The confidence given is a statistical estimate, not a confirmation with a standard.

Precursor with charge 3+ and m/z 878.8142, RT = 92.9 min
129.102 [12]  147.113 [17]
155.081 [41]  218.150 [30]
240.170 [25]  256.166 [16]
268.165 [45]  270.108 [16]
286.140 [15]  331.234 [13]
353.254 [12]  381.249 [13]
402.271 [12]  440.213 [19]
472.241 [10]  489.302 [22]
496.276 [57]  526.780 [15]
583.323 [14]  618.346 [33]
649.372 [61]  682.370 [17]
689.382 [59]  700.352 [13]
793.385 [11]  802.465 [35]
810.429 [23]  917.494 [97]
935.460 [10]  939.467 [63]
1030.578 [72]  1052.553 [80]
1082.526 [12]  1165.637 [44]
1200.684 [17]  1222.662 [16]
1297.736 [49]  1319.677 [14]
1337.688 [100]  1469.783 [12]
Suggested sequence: AAIFAAHQELLGDPGLLDIAESAIAK
P(correct): 99%
PTMs: none; Molecular formula: C119H192N30O37; Theoretical neutral mass: 2633.4065 Da; Precursor error: +5.4 ppm; Explained intensity: 91%; Bonds covered: 19 of 25; Protein: phosphoenolpyruvate--protein phosphotransferase (THSYN_16765, A0A2K8UBK4); Taxon: Candidatus Thiodictyon; Residues whose order the peaks leave open: A1-I3, F4-H7, G15-L16
Peaks accounted for: 129.102 (y1-H2O), 147.113 (y1), 155.081 (internal PG), 218.150 (y2), 256.166 (b3), 268.165 (internal PGL), 270.108 (internal GDP), 286.140 (internal LGD), 331.234 (y3), 381.249 (internal PGLL), 402.271 (y4), 489.302 (y5), 496.276 (internal PGLLD), 526.780 (b10++), 583.323 (b11++), 618.346 (y6), 649.372 (y13++), 682.370 (b7), 689.382 (y7), 802.465 (y8), 810.429 (b8), 917.494 (y9), 939.467 (b9), 1030.578 (y10), 1052.553 (b10), 1165.637 (b11), 1200.684 (y12), 1222.662 (b12), 1297.736 (y13), 1319.677 (b13-H2O), 1337.688 (b13), 1469.783 (y15)

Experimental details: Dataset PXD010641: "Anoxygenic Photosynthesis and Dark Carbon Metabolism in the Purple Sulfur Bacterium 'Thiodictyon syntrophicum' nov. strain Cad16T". Origin (species): Candidatus Thiodictyon syntrophicum str. Cad16. Conditions of this sample: strain: Cad16T; genome: GCA_002813775.1; material: cells from in situ dialysis bag culture; medium: autotrophic Pfennig's medium II; setting: Lake Cadagno chemocline, in situ. For digestion, trypsin was used. Mass spectrometer Q Exactive, fragmentation HCD.